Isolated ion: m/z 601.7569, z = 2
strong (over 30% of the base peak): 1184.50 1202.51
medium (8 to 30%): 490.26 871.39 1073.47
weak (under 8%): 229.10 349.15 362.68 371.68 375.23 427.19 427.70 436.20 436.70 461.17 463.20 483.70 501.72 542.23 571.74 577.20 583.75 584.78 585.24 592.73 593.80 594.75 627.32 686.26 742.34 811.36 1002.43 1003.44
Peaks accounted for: 375.23 (y3 +LSR); 490.26 (y4 +D); 627.32 (y5 +H); 742.34 (y6 +D); 371.68 (y6^2); 871.39 (y7 +E); 436.20 (y7^2); 1002.43 (y8 +M); 501.72 (y8^2); 1073.47 (y9 +A); 461.17 (b4); 427.19 (y7-18^2); 1202.51 (precursor); 427.70 (y7-18^2 M+1)
Hits:
  EAMEDHDLSR (prob. 0.99)
Modified residues: none | Molecular formula: C47H75N15O20S | Calculated monoisotopic mass: 1201.5034 Da | Error: -3.4 ppm | Bonds covered: 7 of 9 | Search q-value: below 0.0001 | Species: Saccharomyces cerevisiae | Observed mass: 1201.499 Da | Stretches of unproven order: L8-R10

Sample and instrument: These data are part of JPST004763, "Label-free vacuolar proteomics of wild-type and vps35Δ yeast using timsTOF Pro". Sample organism: Saccharomyces cerevisiae. Vacuoles were isolated from wild-type and vps35 deletion Saccharomyces cerevisiae grown to stationary phase and analysed by label-free proteomics. The aim was to identify retromer cargoes that accumulate in vacuoles when the retromer subunit Vps35 is missing. Experimental condition: strain: BY4741; material: isolated vacuoles; genotype: vps35 deletion; time: stationary phase. The digestion used trypsin. The mass spectrometer was timsTOF Pro.